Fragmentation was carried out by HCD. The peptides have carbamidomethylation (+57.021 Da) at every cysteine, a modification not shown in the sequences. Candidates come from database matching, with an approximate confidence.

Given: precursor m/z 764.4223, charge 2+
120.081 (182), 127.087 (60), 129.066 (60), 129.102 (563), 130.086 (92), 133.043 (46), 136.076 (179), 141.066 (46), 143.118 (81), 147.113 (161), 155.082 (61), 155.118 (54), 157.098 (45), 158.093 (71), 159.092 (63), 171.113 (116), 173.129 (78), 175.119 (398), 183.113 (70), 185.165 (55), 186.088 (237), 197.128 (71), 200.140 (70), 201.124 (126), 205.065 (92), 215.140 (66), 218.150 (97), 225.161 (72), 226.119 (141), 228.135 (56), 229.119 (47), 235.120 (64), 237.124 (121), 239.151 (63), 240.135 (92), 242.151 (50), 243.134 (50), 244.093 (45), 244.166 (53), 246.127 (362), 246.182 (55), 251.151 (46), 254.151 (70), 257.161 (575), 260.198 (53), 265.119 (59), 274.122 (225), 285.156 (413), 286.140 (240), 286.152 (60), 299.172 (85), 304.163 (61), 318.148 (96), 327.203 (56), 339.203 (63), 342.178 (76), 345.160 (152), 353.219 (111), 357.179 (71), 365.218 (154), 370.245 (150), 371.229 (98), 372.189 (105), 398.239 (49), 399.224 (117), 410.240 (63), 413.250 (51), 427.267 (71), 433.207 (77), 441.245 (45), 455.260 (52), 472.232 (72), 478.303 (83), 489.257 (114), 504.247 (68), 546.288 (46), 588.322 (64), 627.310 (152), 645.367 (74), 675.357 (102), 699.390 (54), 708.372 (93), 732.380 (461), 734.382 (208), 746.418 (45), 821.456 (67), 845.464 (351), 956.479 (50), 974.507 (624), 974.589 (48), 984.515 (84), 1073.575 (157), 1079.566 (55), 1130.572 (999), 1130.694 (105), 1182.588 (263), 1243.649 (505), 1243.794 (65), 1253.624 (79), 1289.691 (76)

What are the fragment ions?
175.119	y1
489.257	y3
588.322	y4
675.357	y5
732.380	y6
845.464	y7
974.507	y8
1073.575	y9
129.066	b2
186.088	b3
285.156	b4
398.239	b5
455.260	b6
286.152	y2-NH3
472.232	y3-NH3
158.093	a3
257.161	a4
370.245	a5
427.267	a6
228.135	int(AGV)
286.140	int(GVE)
327.203	int(GVIG)
399.224	int(IGVE)
159.092	Imm-W

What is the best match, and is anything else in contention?
  GAGVIGVELGSVWQR | confident

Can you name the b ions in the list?
b2, b3, b4, b5 and b6.